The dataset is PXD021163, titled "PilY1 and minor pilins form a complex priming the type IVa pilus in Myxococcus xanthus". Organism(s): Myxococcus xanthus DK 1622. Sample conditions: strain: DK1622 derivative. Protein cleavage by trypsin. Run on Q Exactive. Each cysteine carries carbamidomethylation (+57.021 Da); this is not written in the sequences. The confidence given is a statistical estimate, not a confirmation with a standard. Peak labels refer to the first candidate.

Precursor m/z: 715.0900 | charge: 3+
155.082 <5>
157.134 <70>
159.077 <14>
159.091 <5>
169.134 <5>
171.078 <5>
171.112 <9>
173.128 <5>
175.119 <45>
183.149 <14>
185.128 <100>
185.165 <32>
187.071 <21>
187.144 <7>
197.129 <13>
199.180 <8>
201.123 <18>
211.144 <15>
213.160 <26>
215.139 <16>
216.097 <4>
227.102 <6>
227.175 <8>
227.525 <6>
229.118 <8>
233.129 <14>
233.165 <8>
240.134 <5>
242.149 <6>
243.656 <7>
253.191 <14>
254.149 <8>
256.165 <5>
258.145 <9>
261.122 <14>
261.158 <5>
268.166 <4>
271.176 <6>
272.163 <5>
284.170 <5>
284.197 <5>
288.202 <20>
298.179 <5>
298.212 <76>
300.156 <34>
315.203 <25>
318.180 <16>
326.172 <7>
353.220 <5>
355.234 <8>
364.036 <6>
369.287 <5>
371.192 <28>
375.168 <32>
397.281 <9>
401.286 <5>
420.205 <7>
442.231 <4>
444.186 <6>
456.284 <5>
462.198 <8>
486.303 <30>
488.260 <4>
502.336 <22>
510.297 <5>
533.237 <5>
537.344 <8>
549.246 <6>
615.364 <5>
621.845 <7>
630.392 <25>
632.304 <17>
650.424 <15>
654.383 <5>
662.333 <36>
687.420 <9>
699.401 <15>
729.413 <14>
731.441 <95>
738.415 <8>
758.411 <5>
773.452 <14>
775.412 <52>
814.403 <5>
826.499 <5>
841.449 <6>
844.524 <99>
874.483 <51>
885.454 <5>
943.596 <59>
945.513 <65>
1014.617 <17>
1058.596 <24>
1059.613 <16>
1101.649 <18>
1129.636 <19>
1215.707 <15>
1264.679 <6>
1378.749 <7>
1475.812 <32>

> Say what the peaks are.
175.119 (y1) | 288.202 (y2) | 401.286 (y3) | 502.336 (y4) | 630.392 (y5) | 731.441 (y6) | 844.524 (y7) | 943.596 (y8) | 1215.707 (y11) | 1475.812 (y13) | 738.415 (y13^2+) | 185.128 (b2) | 298.212 (b3) | 397.281 (b4) | 1129.636 (b11) | 271.176 (y2-NH3) | 729.413 (y13-H2O^2+) | 537.344 (b6-H2O) | 650.424 (b7-H2O) | 157.134 (a2) | 369.287 (a4) | 159.077 (int(GT)) | 171.112 (int(AV)) | 183.149 (int(LP-CO)) | 185.165 (int(LV-CO)) | 187.144 (int(TL-CO)) | 197.129 (int(TL-H2O)) | 199.180 (int(IL-CO)) | 211.144 (int(LP)) | 213.160 (int(LV)) | 215.139 (int(TL)) | 227.175 (int(IL)) | 233.129 (int(PY-CO)) | 240.134 (int(VGT-H2O)) | 258.145 (int(VGT)) | 261.122 (int(PY)) | 284.197 (int(AVL)) | 375.168 (int(PYN)) | 456.284 (int(QTLL)) | 462.198 (int(PYNS)) | 533.237 (int(PYNSA)) | 632.304 (int(PYNSAV))

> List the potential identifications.
AILVGTLPYNSAVLTQTLLR
Assignment confidence: 0.99

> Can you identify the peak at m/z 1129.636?
It is b11 at m/z 1129.636: the first 11 residues (AILVGTLPYNS), charge 1+.

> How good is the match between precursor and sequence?
The calculated value is m/z 715.0877, and the resulting error is +3.2 ppm.

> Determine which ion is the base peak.
m/z 185.128: b2, the first 2 residues (AI), charge 1+.